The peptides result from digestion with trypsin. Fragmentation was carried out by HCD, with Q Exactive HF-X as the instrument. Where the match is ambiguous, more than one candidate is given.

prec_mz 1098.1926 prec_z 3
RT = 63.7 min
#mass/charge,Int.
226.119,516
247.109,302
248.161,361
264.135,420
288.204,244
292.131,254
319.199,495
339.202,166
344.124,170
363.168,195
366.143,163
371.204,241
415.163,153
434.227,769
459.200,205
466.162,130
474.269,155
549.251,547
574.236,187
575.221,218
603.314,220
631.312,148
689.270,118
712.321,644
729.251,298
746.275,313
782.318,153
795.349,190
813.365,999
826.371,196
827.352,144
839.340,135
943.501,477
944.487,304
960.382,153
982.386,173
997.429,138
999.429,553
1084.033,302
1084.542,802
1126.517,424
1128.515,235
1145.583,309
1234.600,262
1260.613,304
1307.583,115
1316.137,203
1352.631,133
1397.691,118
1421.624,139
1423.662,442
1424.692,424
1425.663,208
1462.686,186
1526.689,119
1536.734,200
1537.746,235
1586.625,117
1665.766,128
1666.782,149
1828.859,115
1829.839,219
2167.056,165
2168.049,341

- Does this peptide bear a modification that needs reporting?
  No, none to report.

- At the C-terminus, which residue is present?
  Residue: arginine (R).

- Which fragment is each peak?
  226.119 b2-NH3 | 288.204 y2 | 339.202 internal-PQI | 371.204 b3 | 474.269 y4 | 603.314 y5 | 631.312 internal-PQIYE | 826.371 b6 | 943.501 y8 | 1084.033 y18++ | 1126.517 b9 | 1145.583 y10 | 1260.613 y11 | 1423.662 y12 | 1536.734 y13 | 1537.746 y13 isotope | 1665.766 y14 | 1666.782 y14 isotope | 1828.859 y15 | 2167.056 y18 | 2168.049 y18 isotope

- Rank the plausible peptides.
  NKQEYYSNVPQIYEIYDTTPKDEGELR
Certainty: 99%

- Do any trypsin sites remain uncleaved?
  2 left uncut: after K2 and K21.

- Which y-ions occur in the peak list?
  y2, y4, y5, y8, y10, y11, y12, y13, y14, y15 and y18.

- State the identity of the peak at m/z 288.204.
  The peak at m/z 288.204 is assigned to y2, which represents the last 2 residues (LR), charge 1+.

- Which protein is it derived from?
  Uncharacterized protein (PF3D7_1328300, Q8IE43), residues 91 to 117.